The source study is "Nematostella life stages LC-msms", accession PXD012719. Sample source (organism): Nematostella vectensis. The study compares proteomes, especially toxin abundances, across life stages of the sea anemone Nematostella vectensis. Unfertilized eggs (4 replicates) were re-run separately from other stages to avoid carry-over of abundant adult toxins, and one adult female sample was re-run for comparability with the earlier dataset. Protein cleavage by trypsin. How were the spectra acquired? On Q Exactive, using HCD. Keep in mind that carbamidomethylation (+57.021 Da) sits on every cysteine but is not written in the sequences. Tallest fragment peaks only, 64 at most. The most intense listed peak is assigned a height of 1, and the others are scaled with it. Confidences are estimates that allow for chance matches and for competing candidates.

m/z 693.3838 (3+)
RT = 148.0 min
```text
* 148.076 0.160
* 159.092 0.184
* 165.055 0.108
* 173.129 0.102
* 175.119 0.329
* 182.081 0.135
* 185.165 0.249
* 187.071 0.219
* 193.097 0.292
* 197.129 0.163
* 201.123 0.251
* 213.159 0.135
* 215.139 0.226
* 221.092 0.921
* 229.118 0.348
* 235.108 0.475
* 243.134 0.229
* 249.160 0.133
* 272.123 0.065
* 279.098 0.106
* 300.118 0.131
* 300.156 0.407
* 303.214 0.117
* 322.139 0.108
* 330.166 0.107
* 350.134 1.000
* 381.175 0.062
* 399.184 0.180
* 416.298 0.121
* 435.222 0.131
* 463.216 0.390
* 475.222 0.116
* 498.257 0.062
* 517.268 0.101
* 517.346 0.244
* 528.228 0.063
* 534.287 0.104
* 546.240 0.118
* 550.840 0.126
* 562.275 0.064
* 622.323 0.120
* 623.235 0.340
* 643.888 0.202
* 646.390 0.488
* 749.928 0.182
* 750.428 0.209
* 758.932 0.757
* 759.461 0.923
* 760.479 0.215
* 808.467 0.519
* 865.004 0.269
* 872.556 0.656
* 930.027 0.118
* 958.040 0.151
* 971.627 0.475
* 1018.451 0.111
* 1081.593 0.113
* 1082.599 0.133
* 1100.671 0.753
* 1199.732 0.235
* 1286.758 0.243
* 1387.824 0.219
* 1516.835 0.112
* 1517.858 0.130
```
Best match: YGELVETSVEVLLETLKR
Confidence: very high
Other contenders: none close
Mods: none | Calculated mass: 2077.1307 Da | Error: -0.5 ppm | Intensity explained: 71% | Backbone bonds with an ion: 16 of 17 | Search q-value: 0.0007 | Protein's organism: Nematostella vectensis | Precursor neutral mass: 2077.130 Da | Termini: one end was not made by the enzyme
Peak identities:
y1	175.12
y2	303.21
y3	416.30
y4	517.35
y5	646.39
y7	872.56
y8	971.63
y9	1100.67
y9++	550.84
y10	1199.73
y11	1286.76
y11++	643.89
y12	1387.82
y13++	758.93
y14++	808.47
y15++	865.00
y17++	958.04
b2	221.09
b3	350.13
b4	463.22
y13-H2O++	749.93
y13-NH3++	750.43
a2	193.10
a3	322.14
a4	435.22
internal-LV-CO	185.17
internal-GE	187.07
internal-TL-H2O	197.13
internal-VE-CO	201.12
internal-LV	213.16
internal-TL	215.14
internal-VE	229.12
internal-EL	243.13
internal-GEL	300.16
internal-VET	330.17